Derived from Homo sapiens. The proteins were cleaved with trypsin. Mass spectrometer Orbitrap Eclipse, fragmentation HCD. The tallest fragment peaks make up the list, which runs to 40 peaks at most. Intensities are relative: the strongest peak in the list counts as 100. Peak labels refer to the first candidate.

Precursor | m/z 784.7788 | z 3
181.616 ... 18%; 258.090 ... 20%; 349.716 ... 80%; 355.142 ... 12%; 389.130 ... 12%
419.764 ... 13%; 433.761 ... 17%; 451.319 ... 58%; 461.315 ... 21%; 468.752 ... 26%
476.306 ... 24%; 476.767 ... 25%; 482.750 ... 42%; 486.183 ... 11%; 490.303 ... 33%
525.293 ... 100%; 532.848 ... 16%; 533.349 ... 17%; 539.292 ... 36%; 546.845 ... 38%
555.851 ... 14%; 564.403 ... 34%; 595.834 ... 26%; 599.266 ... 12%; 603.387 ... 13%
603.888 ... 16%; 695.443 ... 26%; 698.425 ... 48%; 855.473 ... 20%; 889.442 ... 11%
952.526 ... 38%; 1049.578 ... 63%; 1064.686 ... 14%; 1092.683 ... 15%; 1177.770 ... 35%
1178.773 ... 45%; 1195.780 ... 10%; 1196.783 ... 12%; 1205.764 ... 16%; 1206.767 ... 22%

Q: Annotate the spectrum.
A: 451.319 y1, 564.403 y2, 695.443 y3, 855.473 y4, 952.526 y5, 476.767 y5++, 1049.578 y6, 525.293 y6++, 461.315 b1, 482.750 b6++, 539.292 b7++, 595.834 b8++, 698.425 b4-H3PO4, 349.716 b4-H3PO4++, 433.761 b6-H3PO4++, 490.303 b7-H3PO4++, 1092.683 b8-H3PO4, 546.845 b8-H3PO4++, 1205.764 b9-H3PO4, 603.387 b9-H3PO4++, 258.090 int(PC(+57.02)), 355.142 int(PPC(+57.02)), 389.130 int(PC(+57.02)M), 486.183 int(PPC(+57.02)M), 599.266 int(PPC(+57.02)ML), 603.888 b9-H3PO4++ isotope, 1206.767 b9-H3PO4 isotope

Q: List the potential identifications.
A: (+304.21)-RPAS(+79.97)PALLLPPC(+57.02)MLK(+304.21)
Confidence: 0.99
Other contenders: none

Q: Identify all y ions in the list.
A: y1, y2, y3, y4, y5 and y6.

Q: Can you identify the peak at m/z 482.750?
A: mz=482.750; ion=b6++; description=the first 6 residues (RPASPA), charge 2+

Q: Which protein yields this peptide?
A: Transcription factor IIIB 50 kDa subunit (BRF2, Q9HAW0), residues 350 to 364.

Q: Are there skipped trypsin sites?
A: None.